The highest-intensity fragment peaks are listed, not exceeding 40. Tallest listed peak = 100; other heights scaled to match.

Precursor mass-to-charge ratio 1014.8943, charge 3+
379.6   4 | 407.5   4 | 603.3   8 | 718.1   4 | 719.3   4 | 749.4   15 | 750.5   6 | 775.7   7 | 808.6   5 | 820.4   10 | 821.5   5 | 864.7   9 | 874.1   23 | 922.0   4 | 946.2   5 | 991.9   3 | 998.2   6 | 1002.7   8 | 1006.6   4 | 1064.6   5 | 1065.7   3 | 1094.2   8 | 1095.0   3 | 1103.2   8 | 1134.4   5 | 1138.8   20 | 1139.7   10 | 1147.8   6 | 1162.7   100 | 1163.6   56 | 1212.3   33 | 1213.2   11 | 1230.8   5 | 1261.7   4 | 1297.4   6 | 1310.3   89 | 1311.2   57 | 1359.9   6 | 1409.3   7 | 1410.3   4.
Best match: QPVVPVVPVTPAPEVVHYQSVAPSPPPVR
How sure: 90%
Alternatives: none
Molecular formula: C142H224N36O38
Precursor mass error: -3.0 ppm
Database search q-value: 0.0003
Protein match: Chitinase-like protein (A0A8K1P6M2)
Location: 1646-1674
Organism: Bemisia tabaci
Precursor neutral mass: 3041.661 Da
Stretches of unproven order: Q1-P2, P8-V9, T10-H17, S20-V21, P23-R29
Peak assignments: {"b6-NH3+": 603.3, "b7+": 719.3, "y7+": 749.4, "y7+ iso1": 750.5, "y8+": 820.4, "y8+ iso1": 821.5, "b17-H2O++": 864.7, "y10+": 1006.6, "y20++": 1064.6, "b21-H2O++": 1103.2, "y11+": 1134.4, "b22-H2O++": 1138.8, "b22++": 1147.8, "y22++": 1162.7, "y23++": 1212.3, "b24-H2O++": 1230.8, "y24++": 1261.7, "y12+": 1297.4, "y25++": 1310.3, "y26++": 1359.9, "y27++": 1409.3}

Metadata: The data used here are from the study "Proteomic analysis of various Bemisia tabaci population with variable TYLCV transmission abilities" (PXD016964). In terms of species, the sample is from Bemisia tabaci. Experimental condition: material: whole adult insects; medium: cotton seedlings. Enzymatic digestion was performed using trypsin. Data acquired on LTQ Orbitrap Velos. Fragment masses are of low resolution, good to about 0.5 m/z.